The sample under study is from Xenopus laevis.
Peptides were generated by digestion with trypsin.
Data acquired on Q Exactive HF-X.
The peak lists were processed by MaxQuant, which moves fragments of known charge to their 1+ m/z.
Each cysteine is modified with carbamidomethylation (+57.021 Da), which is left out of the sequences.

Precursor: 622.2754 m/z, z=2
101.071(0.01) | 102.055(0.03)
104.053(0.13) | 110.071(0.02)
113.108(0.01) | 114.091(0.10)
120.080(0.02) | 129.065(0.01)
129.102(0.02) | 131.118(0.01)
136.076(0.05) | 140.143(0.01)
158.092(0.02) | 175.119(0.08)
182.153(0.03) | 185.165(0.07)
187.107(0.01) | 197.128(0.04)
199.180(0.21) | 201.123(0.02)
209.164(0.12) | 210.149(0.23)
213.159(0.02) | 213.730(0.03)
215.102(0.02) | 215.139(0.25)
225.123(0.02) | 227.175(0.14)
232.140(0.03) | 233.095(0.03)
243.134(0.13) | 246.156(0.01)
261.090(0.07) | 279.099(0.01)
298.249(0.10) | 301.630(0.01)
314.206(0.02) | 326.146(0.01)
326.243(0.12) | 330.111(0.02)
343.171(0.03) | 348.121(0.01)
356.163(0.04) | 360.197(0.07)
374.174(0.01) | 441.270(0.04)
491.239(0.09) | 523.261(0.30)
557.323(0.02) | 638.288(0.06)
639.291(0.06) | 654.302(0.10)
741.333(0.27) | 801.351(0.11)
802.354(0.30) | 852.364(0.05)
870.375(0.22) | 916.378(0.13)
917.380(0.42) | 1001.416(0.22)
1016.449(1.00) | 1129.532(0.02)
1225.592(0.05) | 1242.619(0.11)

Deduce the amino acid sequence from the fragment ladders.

Neutral mass 1242.536 Da (precursor m/z 622.2754, 2+).

Series: y; read from: C-terminus; start: water plus a proton (19.018):
y1 175.119: +156.101 = R
y2 232.140: +57.021 = G
y3 360.197: +128.057 = Q
y4 491.239: +131.042 = M
y5 654.302: +163.063 = Y
y6 741.333: +87.031 = S
y7 870.375: +129.042 = E
y8 1001.416: +131.041 = M
Final y -> MH+: 242.13 = a mass that would fit E + L/I, or K + N

b series from the N-terminal end, starting value H+ (1.007):
b2 243.134: +242.127 = a mass that would fit E + L/I, or K + N
b3 374.174: +131.040 = M

The steps fix <gap 242.127>MESYMQGR, where a mass stands for residues that they leave open.

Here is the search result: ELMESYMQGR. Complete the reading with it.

242.127: EL, 242.127 by calculation
Calculated mass 1242.537 Da; observed 1242.536 Da.

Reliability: almost certain
Ions assigned: 741.333 is y6 | 215.139 is a2 | 870.375 is y7 | 1001.416 is y8 | 104.053 is Imm-M | 243.134 is b2 | 654.302 is y5 | 491.239 is y4 | 175.119 is y1 | 360.197 is y3 | 136.076 is Imm-Y | 852.364 is y7-18 | 356.163 is b3-18 | 232.140 is y2 | 102.055 is a1 | 343.171 is y3-17 | 225.123 is b2-18 | 158.092 is y1-17 | 330.111 is int MES-18 | 101.071 is Imm-Q | 374.174 is b3 | 348.121 is int MES